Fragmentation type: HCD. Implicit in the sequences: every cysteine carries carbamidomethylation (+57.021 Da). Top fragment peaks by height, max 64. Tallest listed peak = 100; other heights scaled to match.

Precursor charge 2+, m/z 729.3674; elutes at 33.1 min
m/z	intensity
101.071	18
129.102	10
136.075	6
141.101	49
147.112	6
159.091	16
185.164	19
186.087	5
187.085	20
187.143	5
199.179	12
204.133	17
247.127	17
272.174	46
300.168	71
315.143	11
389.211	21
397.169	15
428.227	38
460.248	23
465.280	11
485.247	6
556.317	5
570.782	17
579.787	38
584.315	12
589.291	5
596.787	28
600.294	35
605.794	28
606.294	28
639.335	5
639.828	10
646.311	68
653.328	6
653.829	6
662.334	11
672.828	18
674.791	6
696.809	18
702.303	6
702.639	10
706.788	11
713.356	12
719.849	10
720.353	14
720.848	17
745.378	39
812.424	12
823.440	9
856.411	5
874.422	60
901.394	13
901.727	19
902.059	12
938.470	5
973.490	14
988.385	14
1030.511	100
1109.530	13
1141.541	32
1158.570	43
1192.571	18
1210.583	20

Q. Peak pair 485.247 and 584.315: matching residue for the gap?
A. The difference is 99.068, which corresponds to valine (V), residue mass 99.068.

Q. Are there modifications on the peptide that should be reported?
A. Negative.

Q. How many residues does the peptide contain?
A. Number of residues: 14.

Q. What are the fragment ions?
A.
ion	m/z
imm(Q)	101.071
y1-H2O	129.102
y1	147.112
imm(W)	159.091
QG internal	186.087
y2	204.133
a2	272.174
b2	300.168
y7-NH3++	315.143
y4	389.211
b3	428.227
y5	460.248
b4	485.247
a5	556.317
y12-H2O++	570.782
y12++	579.787
b5	584.315
y6	589.291
y7	646.311
y13++	672.828
b6	713.356
parent-NH3++	720.848
y8	745.378
b7	812.424
y9-H2O	856.411
y9	874.422
y10	973.490
y11	1030.511
y12-NH3	1141.541
y12	1158.570

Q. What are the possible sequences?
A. LWQGVEVGEAGQGK (confidence 0.99)

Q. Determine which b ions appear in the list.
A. b2, b3, b4, b5, b6 and b7.

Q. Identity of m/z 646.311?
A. You are looking at y7 at m/z 646.311, which corresponds to the last 7 residues (GEAGQGK), charge 1+.